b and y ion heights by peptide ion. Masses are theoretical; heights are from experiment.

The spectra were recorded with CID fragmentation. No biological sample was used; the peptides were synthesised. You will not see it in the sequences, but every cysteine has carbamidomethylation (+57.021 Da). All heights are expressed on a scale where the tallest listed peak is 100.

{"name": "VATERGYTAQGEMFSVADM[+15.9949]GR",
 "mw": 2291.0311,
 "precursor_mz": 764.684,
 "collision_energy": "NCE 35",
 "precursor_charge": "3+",
 "mz": [232.140, 272.160, 279.156, 283.124, 376.174, 379.176, 389.198, 401.203, 449.708, 475.241, 494.203, 515.228, 539.270, 557.304, 565.240, 567.781, 608.260, 614.326, 632.302, 664.308, 672.290, 697.822, 707.808, 751.340, 758.332, 771.356, 777.389, 814.872, 839.864, 864.406, 868.374, 878.437, 898.409, 899.925, 946.425, 949.474, 957.439, 1010.946, 1029.449, 1030.956, 1059.467, 1061.470, 1077.532, 1096.989, 1134.554, 1158.492, 1215.513, 1263.596, 1343.572, 1394.637, 1414.609, 1541.705],
 "intensity": [2, 1, 2, 1, 3, 10, 2, 2, 7, 2, 48, 4, 10, 4, 100, 9, 9, 5, 45, 39, 7, 62, 16, 61, 2, 6, 10, 28, 2, 21, 2, 10, 41, 39, 6, 11, 17, 3, 22, 20, 11, 7, 13, 3, 5, 3, 8, 10, 1, 4, 1, 1],
 "ion": ["y2", "b3", "b5^2", "y5^2", "y7^2", "y3", "b7^2", "b4", "y8^2", "b9^2", "y4", "y9^2", "b10^2", "b5", "y5", "b11^2", "y11^2", "b6", "b12^2", "y6", "y12^2", "b13^2", "y13^2", "y7", "y14^2", "b14^2", "b7", "b15^2", "y15^2", "b16^2", "y16^2", "b8", "y8", "b17^2", "y17^2", "b9", "b18^2", "y18^2", "y9", "b19^2", "b20^2", "y19^2", "b10", "y20^2", "b11", "y10", "y11", "b12", "y12", "b13", "y13", "b14"]}

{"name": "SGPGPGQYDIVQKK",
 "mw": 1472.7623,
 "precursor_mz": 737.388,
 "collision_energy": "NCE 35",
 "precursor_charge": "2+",
 "mz": [242.114, 275.208, 299.135, 396.188, 403.266, 447.258, 453.209, 502.335, 511.287, 539.798, 581.268, 588.325, 615.419, 616.835, 664.336, 665.362, 693.872, 730.446, 744.331, 859.358, 893.509, 972.442, 1021.568, 1071.510, 1078.589, 1175.642, 1199.569, 1232.663, 1327.664, 1329.716, 1386.738],
 "intensity": [1, 2, 2, 1, 3, 1, 1, 7, 1, 1, 2, 23, 12, 5, 1, 100, 5, 4, 1, 6, 10, 3, 2, 5, 2, 11, 4, 5, 3, 1, 1],
 "ion": ["b3", "y2", "b4", "b5", "y3", "y7^2", "b6", "y4", "y8^2", "y9^2", "b7", "y10^2", "y5", "y11^2", "b13^2", "y12^2", "y13^2", "y6", "b8", "b9", "y7", "b10", "y8", "b11", "y9", "y10", "b12", "y11", "b13", "y12", "y13"]}

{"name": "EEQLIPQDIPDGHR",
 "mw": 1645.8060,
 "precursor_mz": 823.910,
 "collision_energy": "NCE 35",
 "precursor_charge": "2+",
 "mz": [259.092, 312.178, 369.199, 387.151, 405.199, 469.228, 484.226, 500.235, 517.754, 574.296, 581.279, 613.319, 630.838, 694.363, 694.868, 710.372, 736.854, 759.389, 809.390, 838.430, 937.449, 953.457, 1034.501, 1066.542, 1147.585, 1163.594, 1260.670, 1278.621, 1335.643, 1388.728, 1472.702],
 "intensity": [1, 1, 12, 3, 1, 1, 1, 9, 1, 1, 9, 17, 1, 7, 7, 1, 1, 1, 1, 1, 1, 2, 100, 5, 5, 1, 1, 1, 1, 1, 1],
 "ion": ["b2", "y2", "y3", "b3", "y7^2", "y8^2", "y4", "b4", "y9^2", "y10^2", "y5", "b5", "y11^2", "y6", "y12^2", "b6", "b13^2", "y13^2", "y7", "b7", "y8", "b8", "y9", "b9", "y10", "b10", "y11", "b11", "b12", "y12", "b13"]}

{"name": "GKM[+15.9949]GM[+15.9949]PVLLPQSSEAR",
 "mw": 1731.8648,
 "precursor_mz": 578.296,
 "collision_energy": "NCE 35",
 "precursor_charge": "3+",
 "mz": [175.119, 186.124, 188.103, 246.156, 269.112, 275.135, 317.638, 333.159, 339.164, 367.172, 375.199, 387.691, 390.181, 423.714, 444.233, 462.231, 480.256, 500.775, 528.783, 537.216, 549.263, 550.309, 592.812, 598.835, 634.269, 636.328, 672.353, 677.321, 679.844, 700.864, 733.337, 744.365, 774.374, 774.381, 779.884, 838.429, 846.421, 887.458, 959.505, 1000.542, 1056.558, 1099.611, 1196.663],
 "intensity": [1, 1, 1, 4, 1, 1, 1, 1, 1, 7, 2, 100, 1, 15, 17, 5, 75, 2, 6, 8, 14, 4, 5, 8, 1, 5, 1, 6, 1, 1, 4, 6, 93, 93, 1, 1, 9, 9, 41, 8, 1, 1, 1],
 "ion": ["y1", "b2", "y3^2", "y2", "b5^2", "y5^2", "b6^2", "b3", "y6^2", "b7^2", "y3", "y7^2", "b4", "b8^2", "y8^2", "y4", "b9^2", "y9^2", "b10^2", "b5", "y5", "y10^2", "b11^2", "y11^2", "b6", "b12^2", "y12^2", "y6", "b13^2", "y13^2", "b7", "b14^2", "y7", "y14^2", "b15^2", "y15^2", "b8", "y8", "b9", "y9", "b10", "y10", "y11"]}

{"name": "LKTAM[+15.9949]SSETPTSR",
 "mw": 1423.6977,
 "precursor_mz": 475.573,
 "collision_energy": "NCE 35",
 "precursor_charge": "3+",
 "mz": [172.121, 175.119, 182.103, 230.629, 242.186, 262.151, 281.153, 281.157, 324.673, 343.234, 345.674, 363.199, 368.189, 389.190, 414.271, 432.707, 432.710, 460.251, 483.234, 506.224, 531.760, 541.743, 561.299, 561.307, 582.284, 592.267, 625.800, 648.339, 656.314, 690.342, 735.371, 777.374, 864.406, 864.413, 965.461],
 "intensity": [1, 3, 1, 35, 10, 3, 18, 18, 1, 2, 3, 9, 10, 2, 6, 37, 37, 100, 27, 2, 1, 2, 33, 33, 2, 12, 1, 5, 2, 8, 4, 1, 11, 11, 12],
 "ion": ["b3^2", "y1", "y3^2", "y4^2", "b2", "y2", "y5^2", "b5^2", "b6^2", "b3", "y6^2", "y3", "b7^2", "y7^2", "b4", "y8^2", "b8^2", "y4", "b9^2", "y9^2", "b10^2", "y10^2", "y5", "b5", "b11^2", "y11^2", "b12^2", "b6", "y12^2", "y6", "b7", "y7", "y8", "b8", "b9"]}

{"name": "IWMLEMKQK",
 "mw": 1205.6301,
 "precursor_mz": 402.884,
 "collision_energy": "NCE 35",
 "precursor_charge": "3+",
 "mz": [147.113, 202.137, 267.657, 275.171, 300.171, 332.178, 388.720, 431.211, 454.241, 466.740, 530.770, 534.307, 544.295, 547.280, 663.349, 673.338, 776.433, 804.378, 907.474, 932.473],
 "intensity": [1, 1, 11, 1, 14, 1, 5, 1, 100, 1, 1, 2, 1, 97, 3, 2, 2, 1, 1, 1],
 "ion": ["y1", "y3^2", "y4^2", "y2", "b2", "y5^2", "y6^2", "b3", "y7^2", "b7^2", "b8^2", "y4", "b4", "y8^2", "y5", "b5", "y6", "b6", "y7", "b7"]}

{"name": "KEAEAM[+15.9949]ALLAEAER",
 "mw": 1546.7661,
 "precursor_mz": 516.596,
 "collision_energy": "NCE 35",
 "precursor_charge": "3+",
 "mz": [175.119, 252.624, 258.145, 265.134, 288.143, 304.162, 329.182, 338.652, 344.685, 374.171, 375.199, 401.227, 430.713, 436.745, 458.225, 487.255, 504.241, 510.263, 522.773, 529.262, 545.782, 575.278, 587.295, 610.303, 622.813, 676.297, 687.334, 688.362, 710.343, 747.334, 801.446, 860.418, 872.484, 973.502, 1044.539, 1090.556, 1173.582, 1244.619],
 "intensity": [3, 1, 1, 1, 9, 14, 2, 4, 14, 14, 27, 4, 51, 2, 7, 64, 54, 1, 4, 6, 1, 100, 22, 1, 29, 4, 12, 69, 2, 19, 3, 19, 2, 6, 1, 1, 1, 1],
 "ion": ["y1", "y4^2", "b2", "b5^2", "y5^2", "y2", "b3", "b6^2", "y6^2", "b7^2", "y3", "y7^2", "b8^2", "y8^2", "b4", "b9^2", "y4", "y9^2", "b10^2", "b5", "y10^2", "y5", "b11^2", "y11^2", "b12^2", "b6", "b13^2", "y6", "y13^2", "b7", "y7", "b8", "y8", "b9", "b10", "y10", "b11", "b12"]}

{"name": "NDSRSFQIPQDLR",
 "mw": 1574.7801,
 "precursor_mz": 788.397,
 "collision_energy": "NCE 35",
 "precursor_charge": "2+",
 "mz": [230.077, 288.203, 317.109, 354.159, 371.216, 403.230, 418.188, 435.246, 473.210, 531.289, 552.296, 560.242, 587.286, 628.341, 630.346, 644.799, 673.862, 701.341, 707.311, 731.376, 741.425, 835.369, 869.484, 948.453, 1016.552, 1045.506, 1103.584, 1173.565, 1259.686, 1288.592, 1401.676, 1461.745],
 "intensity": [1, 32, 1, 1, 1, 1, 1, 1, 1, 1, 1, 1, 1, 10, 1, 1, 100, 1, 1, 1, 2, 2, 1, 7, 2, 1, 3, 1, 1, 41, 2, 1],
 "ion": ["b2", "y2", "b3", "b6^2", "y6^2", "y3", "b7^2", "y7^2", "b4", "y4", "y9^2", "b5", "b10^2", "y5", "y10^2", "b11^2", "y11^2", "b12^2", "b6", "y12^2", "y6", "b7", "y7", "b8", "y8", "b9", "y9", "b10", "y10", "b11", "b12", "y12"]}

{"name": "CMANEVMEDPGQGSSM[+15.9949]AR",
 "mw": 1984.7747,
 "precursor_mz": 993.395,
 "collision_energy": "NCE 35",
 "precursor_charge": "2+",
 "mz": [292.078, 363.116, 393.191, 453.709, 477.158, 480.223, 511.222, 567.255, 575.743, 606.201, 624.277, 641.264, 705.269, 752.336, 755.319, 809.357, 812.341, 836.310, 847.859, 906.410, 913.379, 965.353, 1021.437, 1080.380, 1150.479, 1177.432, 1234.454, 1281.520, 1362.512, 1380.588, 1419.534, 1506.566, 1509.631, 1593.598, 1623.674, 1694.711, 1740.633, 1811.670],
 "intensity": [1, 3, 1, 1, 3, 4, 1, 3, 1, 6, 17, 1, 12, 2, 1, 3, 1, 6, 3, 100, 1, 11, 35, 43, 19, 1, 2, 33, 8, 11, 2, 2, 3, 1, 2, 1, 1, 1],
 "ion": ["b2", "b3", "y3", "y9^2", "b4", "y4", "y10^2", "y5", "y11^2", "b5", "y6", "y12^2", "b6", "y7", "y14^2", "y8", "y15^2", "b7", "y16^2", "y9", "y17^2", "b8", "y10", "b9", "y11", "b10", "b11", "y12", "b12", "y13", "b13", "b14", "y14", "b15", "y15", "y16", "b16", "b17"]}

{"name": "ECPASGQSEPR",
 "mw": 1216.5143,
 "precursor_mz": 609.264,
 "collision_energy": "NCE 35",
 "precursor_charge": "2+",
 "mz": [175.119, 272.172, 290.081, 337.167, 387.133, 401.214, 458.170, 464.728, 488.246, 544.743, 545.202, 602.224, 616.305, 673.326, 730.282, 760.358, 817.315, 831.396, 928.448, 946.357, 1043.410],
 "intensity": [1, 40, 20, 1, 1, 8, 2, 100, 14, 5, 5, 1, 2, 24, 1, 27, 1, 2, 82, 5, 1],
 "ion": ["y1", "y2", "b2", "y6^2", "b3", "y3", "b4", "y9^2", "y4", "y10^2", "b5", "b6", "y5", "y6", "b7", "y7", "b8", "y8", "y9", "b9", "b10"]}